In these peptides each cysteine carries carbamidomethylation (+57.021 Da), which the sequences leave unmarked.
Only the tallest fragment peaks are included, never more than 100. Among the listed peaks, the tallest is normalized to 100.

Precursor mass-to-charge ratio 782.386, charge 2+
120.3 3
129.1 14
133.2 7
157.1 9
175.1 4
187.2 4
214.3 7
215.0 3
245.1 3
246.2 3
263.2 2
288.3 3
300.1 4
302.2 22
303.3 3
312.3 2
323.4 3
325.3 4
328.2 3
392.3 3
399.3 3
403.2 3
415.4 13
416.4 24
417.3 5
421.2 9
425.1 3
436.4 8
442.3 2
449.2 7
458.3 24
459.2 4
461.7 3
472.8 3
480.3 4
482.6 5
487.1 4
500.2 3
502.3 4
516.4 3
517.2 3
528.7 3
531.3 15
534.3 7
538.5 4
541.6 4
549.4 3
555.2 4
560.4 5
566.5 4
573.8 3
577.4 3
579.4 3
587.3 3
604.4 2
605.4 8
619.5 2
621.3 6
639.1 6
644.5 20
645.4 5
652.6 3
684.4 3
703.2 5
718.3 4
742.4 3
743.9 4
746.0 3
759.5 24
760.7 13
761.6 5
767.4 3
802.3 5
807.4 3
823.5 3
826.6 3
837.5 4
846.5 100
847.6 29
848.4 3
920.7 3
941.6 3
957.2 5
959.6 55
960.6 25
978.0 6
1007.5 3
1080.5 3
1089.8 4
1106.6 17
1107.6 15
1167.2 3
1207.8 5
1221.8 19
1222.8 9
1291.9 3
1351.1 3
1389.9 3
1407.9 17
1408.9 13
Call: (carb)-IGEDFISDLDQLR - probable
Mods: carbamylation on the N-terminus
Matched intensity: 63%
Cleavages seen: 12 of 12
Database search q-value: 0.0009
Organism: Homo sapiens
Measured neutral mass: 1562.757 Da
Peak identities: immonium F (120.3), a1 (129.1), b1 (157.1), y1 (175.1), b2 (214.3), y2 (288.3), b3-H2O (325.3), y3 (416.4), y3 isotope (417.3), b4 (458.3), b4 isotope (459.2), y4 (531.3), a5 (577.4), b5-H2O (587.3), b5 (605.4), y5 (644.5), y5 isotope (645.4), y6 (759.5), y6 isotope (760.7), y7 (846.5), y7 isotope (847.6), b8 (920.7), y8-H2O (941.6), y8 (959.6), y8 isotope (960.6), y9 (1106.6), y9 isotope (1107.6), y10 (1221.8), y10 isotope (1222.8), y12 (1407.9), y12 isotope (1408.9)

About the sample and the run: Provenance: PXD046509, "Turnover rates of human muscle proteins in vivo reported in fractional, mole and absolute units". Material from Homo sapiens was analysed. Three physically active volunteers drank deuterium oxide daily for 12 days, with vastus lateralis biopsies taken on days 8 and 12. Label-free proteomics measured protein abundance and fractional turnover from peptide mass isotopomer changes, to compare turnover in fractional, molar and absolute units. Conditions of this sample: material: vastus lateralis muscle; clinical group: healthy, physically active; treatment: daily deuterium oxide (D2O) intake; time: day 8 of D2O intake. The digesting enzyme was trypsin. Instrument = Q Exactive HF; fragmentation = HCD. Low-resolution MS/MS; allow 0.5 m/z on fragment masses.